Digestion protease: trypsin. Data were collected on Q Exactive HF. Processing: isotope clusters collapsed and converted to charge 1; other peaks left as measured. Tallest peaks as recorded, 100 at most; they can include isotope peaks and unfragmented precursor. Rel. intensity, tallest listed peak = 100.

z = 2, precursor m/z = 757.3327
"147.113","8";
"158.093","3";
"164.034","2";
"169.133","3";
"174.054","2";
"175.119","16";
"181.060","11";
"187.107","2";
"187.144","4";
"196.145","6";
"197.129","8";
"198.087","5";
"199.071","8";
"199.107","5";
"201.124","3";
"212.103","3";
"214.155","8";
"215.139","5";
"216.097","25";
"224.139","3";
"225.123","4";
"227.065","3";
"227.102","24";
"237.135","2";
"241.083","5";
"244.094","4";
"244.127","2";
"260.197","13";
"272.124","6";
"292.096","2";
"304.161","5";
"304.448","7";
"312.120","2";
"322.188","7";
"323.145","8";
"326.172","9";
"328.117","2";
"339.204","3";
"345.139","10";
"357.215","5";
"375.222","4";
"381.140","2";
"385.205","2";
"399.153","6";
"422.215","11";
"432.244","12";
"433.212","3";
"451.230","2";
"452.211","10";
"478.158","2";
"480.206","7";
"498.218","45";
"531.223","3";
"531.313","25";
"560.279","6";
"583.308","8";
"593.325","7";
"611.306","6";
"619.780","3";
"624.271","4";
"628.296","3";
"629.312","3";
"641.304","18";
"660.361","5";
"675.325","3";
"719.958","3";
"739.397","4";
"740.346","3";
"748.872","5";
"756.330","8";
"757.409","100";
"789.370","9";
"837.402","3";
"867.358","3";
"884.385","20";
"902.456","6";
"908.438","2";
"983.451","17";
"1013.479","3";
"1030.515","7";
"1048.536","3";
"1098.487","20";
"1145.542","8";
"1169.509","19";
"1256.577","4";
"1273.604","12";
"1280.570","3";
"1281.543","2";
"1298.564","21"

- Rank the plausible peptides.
  SQEADVQDW[Trp->Kynurenin]EFR (confidence 90%)

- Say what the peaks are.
  y1 = 175.119; y2 = 322.188; y3 = 451.230; y4 = 641.304; y6 = 884.385; y7 = 983.451; y8 = 1098.487; y9 = 1169.509; y10 = 1298.564; b2 = 216.097; b3 = 345.139; y1-NH3 = 158.093; y3-H2O = 433.212; y4-NH3 = 624.271; y6-NH3 = 867.358; y10-H2O = 1280.570; y10-NH3 = 1281.543; b2-H2O = 198.087; b2-NH3 = 199.071; b3-NH3 = 328.117; b4-NH3 = 399.153

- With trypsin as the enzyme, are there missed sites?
  Count: 0.

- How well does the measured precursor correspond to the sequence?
  Theory gives m/z 757.3313; the error is then +1.8 ppm.

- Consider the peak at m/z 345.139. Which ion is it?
  m/z 345.139: b3, the first 3 residues (SQE), charge 1+.